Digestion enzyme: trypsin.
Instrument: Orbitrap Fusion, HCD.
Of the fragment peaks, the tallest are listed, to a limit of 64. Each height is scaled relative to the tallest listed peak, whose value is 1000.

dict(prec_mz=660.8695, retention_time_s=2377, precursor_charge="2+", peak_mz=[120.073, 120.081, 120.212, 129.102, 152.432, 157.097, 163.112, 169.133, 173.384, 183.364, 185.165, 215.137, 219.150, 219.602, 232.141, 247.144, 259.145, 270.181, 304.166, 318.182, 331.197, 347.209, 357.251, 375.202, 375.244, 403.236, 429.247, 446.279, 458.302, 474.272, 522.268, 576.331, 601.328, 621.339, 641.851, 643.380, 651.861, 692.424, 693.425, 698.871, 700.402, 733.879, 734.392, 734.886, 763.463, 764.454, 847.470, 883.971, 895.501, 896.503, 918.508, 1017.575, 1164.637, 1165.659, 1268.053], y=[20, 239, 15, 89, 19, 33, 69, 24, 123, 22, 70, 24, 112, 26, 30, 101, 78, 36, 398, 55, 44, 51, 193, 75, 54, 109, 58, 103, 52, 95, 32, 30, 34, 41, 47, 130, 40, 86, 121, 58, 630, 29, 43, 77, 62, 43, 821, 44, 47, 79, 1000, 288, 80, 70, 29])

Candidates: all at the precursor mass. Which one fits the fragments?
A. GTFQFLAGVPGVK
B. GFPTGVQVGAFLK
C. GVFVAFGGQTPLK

Best fit: C
Match counts for b and y ions: 0 for A, 0 for B and 13 for C.

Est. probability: 0.99
Ion assignments:
mz,ion
918.508,y9
847.470,y8
700.402,y7
304.166,b3
1017.575,y10
120.081,imm F
357.251,y3
643.380,y6
219.150,int(VF-CO)
403.236,b4
446.279,a5
247.144,int(VF)
474.272,b5
129.102,a2
1164.637,y11
375.202,int(VAFG)
318.182,int(FVA)
458.302,y4
621.339,b6
651.861,p-H2O²⁺
157.097,b2